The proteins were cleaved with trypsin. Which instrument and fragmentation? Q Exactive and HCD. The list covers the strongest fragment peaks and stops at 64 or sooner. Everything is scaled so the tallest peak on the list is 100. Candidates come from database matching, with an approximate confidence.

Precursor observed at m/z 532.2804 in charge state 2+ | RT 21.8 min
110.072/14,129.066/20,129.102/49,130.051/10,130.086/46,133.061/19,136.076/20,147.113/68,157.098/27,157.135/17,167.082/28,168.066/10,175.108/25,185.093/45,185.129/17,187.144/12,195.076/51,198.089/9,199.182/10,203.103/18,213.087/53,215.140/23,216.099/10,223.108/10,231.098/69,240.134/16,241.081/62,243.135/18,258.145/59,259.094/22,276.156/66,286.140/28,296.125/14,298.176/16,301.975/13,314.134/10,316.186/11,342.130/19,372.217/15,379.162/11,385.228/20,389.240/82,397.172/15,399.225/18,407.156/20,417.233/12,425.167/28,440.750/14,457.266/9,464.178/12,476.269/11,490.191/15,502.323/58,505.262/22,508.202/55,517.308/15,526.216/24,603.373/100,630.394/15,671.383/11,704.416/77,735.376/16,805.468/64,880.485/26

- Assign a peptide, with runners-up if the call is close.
  EETTTLLEK
Chance of being right: 0.99

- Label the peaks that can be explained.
  129.10 y1-H2O, 130.09 y1-NH3, 147.11 y1, 175.11 int. TT-CO, 185.09 int. TT-H2O, 187.14 int. TL-CO, 203.10 int. TT, 215.14 int. TL, 231.10 a2, 241.08 b2-H2O, 243.14 int. LE, 258.15 y2-H2O, 259.09 b2, 276.16 y2, 298.18 int. TTL-H2O, 316.19 int. TTL, 342.13 b3-H2O, 372.22 y3-NH3, 389.24 y3, 417.23 int. TTTL, 457.27 int. TLLE, 502.32 y4, 603.37 y5, 704.42 y6, 805.47 y7

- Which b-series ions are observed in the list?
  b2.

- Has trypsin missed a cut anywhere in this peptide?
  There are none.